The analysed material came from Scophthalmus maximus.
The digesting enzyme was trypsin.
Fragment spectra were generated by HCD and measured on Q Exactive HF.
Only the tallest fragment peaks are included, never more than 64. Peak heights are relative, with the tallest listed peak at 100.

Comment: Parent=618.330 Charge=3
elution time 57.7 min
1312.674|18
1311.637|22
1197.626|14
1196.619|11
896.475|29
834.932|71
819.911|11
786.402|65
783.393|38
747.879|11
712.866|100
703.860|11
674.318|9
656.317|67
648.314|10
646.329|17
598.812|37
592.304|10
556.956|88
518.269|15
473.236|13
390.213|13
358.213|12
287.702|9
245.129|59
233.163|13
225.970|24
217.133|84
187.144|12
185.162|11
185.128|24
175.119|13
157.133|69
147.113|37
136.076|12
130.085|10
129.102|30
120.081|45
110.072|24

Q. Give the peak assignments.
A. immonium H = 110.072; immonium F = 120.081; y1-H2O = 129.102; y1-NH3 = 130.085; y1 = 147.113; a2 = 157.133; b2 = 185.128; internal-PF-CO = 217.133; internal-PF = 245.129; internal-LPF = 358.213; y3 = 390.213; internal-PFLD = 473.236; y4 = 518.269; y15³⁺ = 556.956; y11²⁺ = 598.812; y5 = 646.329; y12²⁺ = 656.317; y13-H2O²⁺ = 703.860; y13²⁺ = 712.866; y6 = 783.393; y14²⁺ = 786.402; y15²⁺ = 834.932; y7 = 896.475; y11 = 1196.619; y11+i = 1197.626; y12 = 1311.637

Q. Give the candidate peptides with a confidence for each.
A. ALPFLDGGSVLHQQGWK
Estimated confidence: 0.99